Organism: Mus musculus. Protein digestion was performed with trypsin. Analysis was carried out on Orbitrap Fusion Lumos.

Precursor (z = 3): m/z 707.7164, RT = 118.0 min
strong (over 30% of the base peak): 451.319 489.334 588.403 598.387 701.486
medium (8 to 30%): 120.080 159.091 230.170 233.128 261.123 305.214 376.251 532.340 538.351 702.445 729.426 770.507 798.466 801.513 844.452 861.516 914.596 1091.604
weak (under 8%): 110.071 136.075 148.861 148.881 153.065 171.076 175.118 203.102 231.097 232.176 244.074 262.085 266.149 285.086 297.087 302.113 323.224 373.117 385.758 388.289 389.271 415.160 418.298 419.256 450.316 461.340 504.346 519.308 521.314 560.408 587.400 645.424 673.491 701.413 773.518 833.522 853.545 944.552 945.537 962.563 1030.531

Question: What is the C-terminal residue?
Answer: That is lysine (K).

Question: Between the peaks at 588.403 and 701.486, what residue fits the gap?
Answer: It works out to 113.083, which fits leucine or isoleucine (L/I) (residue mass 113.084).

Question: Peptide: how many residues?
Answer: Residue count: 12.

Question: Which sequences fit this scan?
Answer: (+304.21)-ALVIC(+57.02)TEWDMFK(+304.21) 99%

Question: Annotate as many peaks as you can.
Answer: 451.319 y1; 598.387 y2; 729.426 y3; 844.452 y4; 1030.531 y5; 376.251 b1; 489.334 b2; 588.403 b3; 701.486 b4; 861.516 b5; 962.563 b6; 1091.604 b7; 944.552 b6-H2O; 461.340 a2; 560.408 a3; 673.491 a4; 833.522 a5; 203.102 TE-CO internal; 231.097 TE internal; 244.074 C(+57.02)T-H2O internal; 262.085 C(+57.02)T internal; 302.113 WD internal; 120.080 Imm-F; 159.091 Imm-W; 305.214 cleaved tag